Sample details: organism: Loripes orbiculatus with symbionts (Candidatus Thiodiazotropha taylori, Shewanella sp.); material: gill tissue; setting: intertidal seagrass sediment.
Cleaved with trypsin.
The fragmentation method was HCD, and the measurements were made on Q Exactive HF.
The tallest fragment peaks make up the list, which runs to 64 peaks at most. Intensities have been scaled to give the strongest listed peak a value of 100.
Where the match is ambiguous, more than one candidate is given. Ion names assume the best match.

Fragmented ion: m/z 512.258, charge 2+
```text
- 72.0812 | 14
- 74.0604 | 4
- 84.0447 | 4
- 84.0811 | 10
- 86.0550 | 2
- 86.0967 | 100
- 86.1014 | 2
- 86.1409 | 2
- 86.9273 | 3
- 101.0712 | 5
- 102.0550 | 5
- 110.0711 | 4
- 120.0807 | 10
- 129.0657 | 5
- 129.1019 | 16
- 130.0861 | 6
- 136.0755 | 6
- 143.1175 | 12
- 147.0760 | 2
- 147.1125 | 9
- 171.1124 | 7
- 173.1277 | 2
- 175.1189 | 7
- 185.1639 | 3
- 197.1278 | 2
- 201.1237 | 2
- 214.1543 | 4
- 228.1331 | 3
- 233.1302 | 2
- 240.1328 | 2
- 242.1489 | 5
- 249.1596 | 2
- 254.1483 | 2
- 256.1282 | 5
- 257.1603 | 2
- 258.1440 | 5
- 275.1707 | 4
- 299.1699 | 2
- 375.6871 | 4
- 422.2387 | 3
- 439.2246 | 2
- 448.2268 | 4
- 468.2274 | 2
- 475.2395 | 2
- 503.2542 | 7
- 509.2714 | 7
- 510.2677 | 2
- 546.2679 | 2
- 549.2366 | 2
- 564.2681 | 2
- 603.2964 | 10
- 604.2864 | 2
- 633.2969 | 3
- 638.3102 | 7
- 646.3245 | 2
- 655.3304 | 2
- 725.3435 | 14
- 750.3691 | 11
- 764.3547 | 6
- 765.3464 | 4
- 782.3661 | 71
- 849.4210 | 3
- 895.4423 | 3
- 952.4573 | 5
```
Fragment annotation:
y1+ +K	147.1125
y2+ +Q	275.1707
y3+ +F	422.2387
y4+ +S	509.2714
y5+ +E	638.3102
y6+ +S	725.3435
y7+ +G	782.3661
y8+ +I	895.4423
y8++	448.2268
y9+ +G	952.4573
b2+ +AG	129.0657
b3+ +I	242.1489
b4+ +G	299.1699
y1-H2O+	129.1019
y1-NH3+	130.0861
y2-H2O+	257.1603
y2-NH3+	258.1440
y7-H2O+	764.3547
y7-NH3+	765.3464
y8-H2O++	439.2246
y9-NH3++	468.2274
a2+	101.0712
a3+	214.1543
precursor-H2O++	503.2542
internal GI-CO	143.1175
internal GI	171.1124
internal GIG	228.1331
immonium E-H2O	84.0447
immonium K-NH3	84.0811
immonium L/I	86.0967
immonium E	102.0550
immonium F	120.0807
Interpretation: AGIGSESFQK - 99%
Mods: none
Calculated monoisotopic mass: 1022.5033 Da
Bond coverage: 9 of 9
Neutral mass: 1022.501 Da